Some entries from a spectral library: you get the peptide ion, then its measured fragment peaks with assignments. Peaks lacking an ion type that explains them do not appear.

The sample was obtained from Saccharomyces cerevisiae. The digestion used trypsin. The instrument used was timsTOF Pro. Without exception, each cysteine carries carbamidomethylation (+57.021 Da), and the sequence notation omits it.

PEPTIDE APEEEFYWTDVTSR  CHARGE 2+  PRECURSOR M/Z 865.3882
(427.1776,1) (b4)
(462.2690,1) (y4)
(556.2245,3) (b5)
(577.2899,1) (y5)
(678.3428,5) (y6)
(703.2879,3) (b6)
(1027.4755,1) (y8)
(1052.4207,1) (b8)
(1658.7219,5) (y13)
(1729.7668,100) (p)
Probability: 0.99

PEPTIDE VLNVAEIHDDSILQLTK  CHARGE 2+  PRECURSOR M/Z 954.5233
(327.2024,5) (b3)
(361.2436,1) (y3)
(426.2658,1) (b4)
(497.3073,3) (b5)
(598.3523,1) (a6)
(602.3831,2) (y5)
(609.3264,1) (b6-NH3)
(626.3486,6) (b6)
(722.4117,2) (b7-NH3)
(739.4290,3) (b7)
(876.4856,2) (b8)
(1032.5475,1) (y9)
(1169.6149,2) (y10)
(1695.8793,2) (y15)
(1908.0369,100) (p)
Probability: 0.99